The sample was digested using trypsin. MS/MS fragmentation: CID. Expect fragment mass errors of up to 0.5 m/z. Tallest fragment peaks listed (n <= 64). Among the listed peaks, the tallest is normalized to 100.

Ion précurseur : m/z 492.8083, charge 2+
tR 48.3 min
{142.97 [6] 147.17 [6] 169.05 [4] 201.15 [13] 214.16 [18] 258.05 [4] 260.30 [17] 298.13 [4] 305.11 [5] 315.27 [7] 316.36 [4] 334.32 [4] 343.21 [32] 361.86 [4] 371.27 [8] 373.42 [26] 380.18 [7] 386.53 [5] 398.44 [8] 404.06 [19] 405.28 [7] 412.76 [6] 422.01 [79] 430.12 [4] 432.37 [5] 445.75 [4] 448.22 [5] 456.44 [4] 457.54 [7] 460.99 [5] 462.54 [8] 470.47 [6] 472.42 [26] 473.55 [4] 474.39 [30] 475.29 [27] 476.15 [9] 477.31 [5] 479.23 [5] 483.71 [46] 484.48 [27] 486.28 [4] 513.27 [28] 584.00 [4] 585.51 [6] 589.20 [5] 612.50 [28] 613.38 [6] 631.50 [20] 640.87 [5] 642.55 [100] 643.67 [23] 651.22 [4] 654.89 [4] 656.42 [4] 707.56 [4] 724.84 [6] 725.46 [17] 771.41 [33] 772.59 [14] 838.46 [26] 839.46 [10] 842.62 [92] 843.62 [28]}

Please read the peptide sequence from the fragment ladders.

The precursor's neutral mass is 983.602 Da, given m/z 492.8083 and charge 2+.

Reading the y ions from the C-terminus, with water plus a proton (19.018) as the start:
y1 147.17: +128.15 = K/Q
y2 260.30: +113.13 = L/I
y3 373.42: +113.12 = L/I
y4 472.42: +99.00 = V
y5 585.51: +113.09 = L/I
y6 642.55: +57.04 = G
y7 771.41: +128.86 = E
y8 842.62: +71.21 = A
Gap from the last y ion to MH+: 141.99 = tentatively A + A

b series, N-terminal end first, starting from the mass of a proton (1.007):
b(n) 214.16: +213.15 = possibly G + R, or N + V (order not shown)
b(n) 343.21: +129.05 = E
b(n) 513.27: +170.06 = possibly A + V, or G + L/I (order not shown)
b(n) 612.50: +99.23 = V
b(n) 725.46: +112.96 = L/I
b(n) 838.46: +113.00 = L/I
Subtracting water and the last b ion from MH+: 128.14 = K/Q

These steps get as far as [gap 141.99]AEGLVLL(K/Q), leaving the gaps open. L = Leu or Ile.

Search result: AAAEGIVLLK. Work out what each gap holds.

141.99 = AA (calculated 142.074)
Total: 983.602 Da calculated, 983.602 Da from the precursor.

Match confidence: high, 99%
Fragment assignments: y1 147.17 | y2 260.30 | y3 373.42 | y4 472.42 | y5 585.51 | y6 642.55 | y7 771.41 | y8 842.62 | y8++ 422.01 | b3 214.16 | b4 343.21 | b6 513.27 | b7 612.50 | b8 725.46 | b9 838.46 | b8-H2O 707.56 | a4 315.27 | prec-H2O++ 483.71 | y4 iso1 473.55 | b7 iso1 613.38 | y6 iso1 643.67 | y7 iso1 772.59 | b9 iso1 839.46 | y8 iso1 843.62